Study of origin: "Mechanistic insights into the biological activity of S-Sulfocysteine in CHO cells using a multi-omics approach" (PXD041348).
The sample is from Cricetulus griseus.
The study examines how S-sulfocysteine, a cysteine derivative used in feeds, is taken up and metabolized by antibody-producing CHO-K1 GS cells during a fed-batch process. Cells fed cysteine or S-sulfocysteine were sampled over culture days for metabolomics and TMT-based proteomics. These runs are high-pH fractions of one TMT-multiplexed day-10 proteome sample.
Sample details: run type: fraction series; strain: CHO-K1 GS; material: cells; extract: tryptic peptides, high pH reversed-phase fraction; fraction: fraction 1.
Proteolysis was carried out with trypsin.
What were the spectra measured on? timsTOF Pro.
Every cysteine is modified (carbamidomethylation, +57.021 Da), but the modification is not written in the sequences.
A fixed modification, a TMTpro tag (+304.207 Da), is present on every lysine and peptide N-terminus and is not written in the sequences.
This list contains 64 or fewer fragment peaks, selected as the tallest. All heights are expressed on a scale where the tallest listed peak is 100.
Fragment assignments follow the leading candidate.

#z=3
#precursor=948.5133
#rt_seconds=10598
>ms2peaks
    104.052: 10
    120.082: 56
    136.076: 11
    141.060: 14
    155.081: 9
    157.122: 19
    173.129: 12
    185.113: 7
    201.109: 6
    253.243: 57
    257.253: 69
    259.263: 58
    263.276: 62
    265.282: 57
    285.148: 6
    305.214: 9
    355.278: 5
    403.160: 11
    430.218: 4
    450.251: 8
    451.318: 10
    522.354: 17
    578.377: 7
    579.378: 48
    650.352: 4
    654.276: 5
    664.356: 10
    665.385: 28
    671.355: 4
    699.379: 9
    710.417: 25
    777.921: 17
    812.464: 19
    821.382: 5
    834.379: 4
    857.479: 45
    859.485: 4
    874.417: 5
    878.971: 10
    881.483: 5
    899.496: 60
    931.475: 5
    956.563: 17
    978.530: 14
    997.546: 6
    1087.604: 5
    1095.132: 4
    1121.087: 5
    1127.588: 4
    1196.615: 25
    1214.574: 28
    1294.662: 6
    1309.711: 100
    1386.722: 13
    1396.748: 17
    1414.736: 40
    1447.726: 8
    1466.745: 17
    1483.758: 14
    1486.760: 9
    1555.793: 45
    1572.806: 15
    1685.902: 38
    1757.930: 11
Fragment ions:
* 451.32 = y1 +K
* 522.35 = y2 +A
* 579.38 = y3 +G
* 710.42 = y4 +M
* 857.48 = y5 +F
* 956.56 = y6 +V
* 1087.60 = y7 +M
* 665.39 = b3 +NVF
* 812.46 = b4 +F
* 899.50 = b5 +S
* 1127.59 = b7 +PM
* 1414.74 = b10 +SIS
* 1572.81 = b12 +SA
* 1685.90 = b13 +L
* 881.48 = b5-18
* 978.53 = b6-18
* 1196.62 = b8-18
* 1309.71 = b9-18
* 1396.75 = b10-18
* 1483.76 = b11-18
* 1555.79 = b12-17
* 104.05 = M immonium
* 120.08 = F immonium
* 305.21 = whole tag
Likeliest peptide: NVFFSPMSISSALAMVFMGAK
Probability correct: 99%
Modifications: only the fixed ones; Molecular formula: C118[13C]14H209N25[15N]4O33S3; Calculated mass: 2842.5081 Da; Precursor mass error: +3.5 ppm; Intensity explained: 52%